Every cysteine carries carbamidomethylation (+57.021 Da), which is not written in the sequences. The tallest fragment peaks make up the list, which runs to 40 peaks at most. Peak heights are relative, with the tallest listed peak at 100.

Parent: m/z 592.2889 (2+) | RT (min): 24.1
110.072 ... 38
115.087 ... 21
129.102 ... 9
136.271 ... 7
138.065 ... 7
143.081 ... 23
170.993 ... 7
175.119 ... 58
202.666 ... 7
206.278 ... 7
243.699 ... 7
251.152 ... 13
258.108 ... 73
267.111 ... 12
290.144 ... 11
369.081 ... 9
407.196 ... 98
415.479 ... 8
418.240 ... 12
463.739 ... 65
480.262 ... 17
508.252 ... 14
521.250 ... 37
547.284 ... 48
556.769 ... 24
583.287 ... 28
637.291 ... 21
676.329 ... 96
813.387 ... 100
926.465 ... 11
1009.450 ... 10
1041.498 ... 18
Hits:
  AADLHEEKDR | 0.99
Mods: none | Elemental formula: C48H78N16O19 | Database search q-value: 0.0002 | Neutral mass: 1182.563 Da | Order not fixed by the main ion series: none
Annotation: immonium H at 110.072, a2 at 115.087, b2 at 143.081, y1 at 175.119, int LH at 251.152, b3 at 258.108, int HE at 267.111, y2 at 290.144, y6++ at 407.196, y3 at 418.240, y7++ at 463.739, b5 at 508.252, y8++ at 521.250, y4 at 547.284, y9++ at 556.769, precursor-H2O++ at 583.287, b6 at 637.291, y5 at 676.329, y6 at 813.387, y7 at 926.465, b9 at 1009.450, y8 at 1041.498

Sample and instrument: Digested with trypsin. Tandem mass spectra were obtained on Q Exactive by means of HCD fragmentation.